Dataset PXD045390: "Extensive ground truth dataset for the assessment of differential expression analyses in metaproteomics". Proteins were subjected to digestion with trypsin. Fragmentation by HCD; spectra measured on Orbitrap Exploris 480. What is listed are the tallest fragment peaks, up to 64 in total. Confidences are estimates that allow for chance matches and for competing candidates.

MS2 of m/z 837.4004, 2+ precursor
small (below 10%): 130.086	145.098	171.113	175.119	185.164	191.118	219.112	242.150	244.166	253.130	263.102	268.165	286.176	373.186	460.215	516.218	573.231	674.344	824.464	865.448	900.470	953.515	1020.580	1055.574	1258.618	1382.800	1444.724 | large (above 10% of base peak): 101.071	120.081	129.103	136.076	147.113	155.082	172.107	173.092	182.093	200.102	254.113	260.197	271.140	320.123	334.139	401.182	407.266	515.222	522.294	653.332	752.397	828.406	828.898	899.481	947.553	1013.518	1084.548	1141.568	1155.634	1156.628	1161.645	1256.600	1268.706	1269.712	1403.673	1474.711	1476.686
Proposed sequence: QAAFDGANFVMDFLK
P(correct): 99%
Runners-up: none found
Elemental formula: C77H112N18O22S | Bonds covered: 13 of 14 | Residues the ladder does not order: Q1-A2
Ions assigned: 147.113 is y1; 260.197 is y2; 407.266 is y3; 522.294 is y4; 653.332 is y5; 752.397 is y6; 899.481 is y7; 1013.518 is y8; 1084.548 is y9; 1141.568 is y10; 1256.600 is y11; 1403.673 is y12; 1474.711 is y13; 200.102 is b2; 271.140 is b3; 129.103 is y1-H2O; 130.086 is y1-NH3; 182.093 is b2-H2O; 253.130 is b3-H2O; 254.113 is b3-NH3; 401.182 is b4-NH3; 515.222 is b5-H2O; 516.218 is b5-NH3; 573.231 is b6-NH3; 101.071 is a1; 172.107 is a2; 828.406 is precursor-H2O^2+; 828.898 is precursor-NH3^2+; 191.118 is internal AF-CO; 219.112 is internal AF; 263.102 is internal FD; 320.123 is internal FDG; 334.139 is internal AFD; 120.081 is imm(F)